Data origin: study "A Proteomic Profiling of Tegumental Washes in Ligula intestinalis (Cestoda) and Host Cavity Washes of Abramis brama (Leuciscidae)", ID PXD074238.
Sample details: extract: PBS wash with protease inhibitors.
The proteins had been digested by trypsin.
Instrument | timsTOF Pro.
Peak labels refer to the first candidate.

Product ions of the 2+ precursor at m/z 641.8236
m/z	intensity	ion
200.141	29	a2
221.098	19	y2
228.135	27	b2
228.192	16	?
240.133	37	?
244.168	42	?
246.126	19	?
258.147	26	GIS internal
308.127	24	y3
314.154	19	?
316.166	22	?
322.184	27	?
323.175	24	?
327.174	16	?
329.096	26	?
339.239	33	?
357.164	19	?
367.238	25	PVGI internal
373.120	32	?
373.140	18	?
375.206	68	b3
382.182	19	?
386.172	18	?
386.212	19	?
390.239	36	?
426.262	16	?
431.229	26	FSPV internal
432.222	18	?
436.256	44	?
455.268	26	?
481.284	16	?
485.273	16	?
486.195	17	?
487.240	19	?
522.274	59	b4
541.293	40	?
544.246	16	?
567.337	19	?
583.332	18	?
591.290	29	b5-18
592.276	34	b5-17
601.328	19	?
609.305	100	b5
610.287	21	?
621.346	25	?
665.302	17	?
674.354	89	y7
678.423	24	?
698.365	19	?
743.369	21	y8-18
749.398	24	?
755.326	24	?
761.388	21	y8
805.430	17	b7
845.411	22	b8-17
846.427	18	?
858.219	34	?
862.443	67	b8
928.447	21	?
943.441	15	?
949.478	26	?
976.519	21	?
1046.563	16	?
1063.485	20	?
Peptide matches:
1) NIFFSPVGISMA (prob. 99%)
Chemical formula: C60H91N13O16S | Mass error: -7.9 ppm | Intensity explained: 40% | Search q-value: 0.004 | Observed mass: 1281.633 Da | Peptide ends: one end was not made by the enzyme | Residues the ladder does not order: N1-I2, P6-V7, M11-A12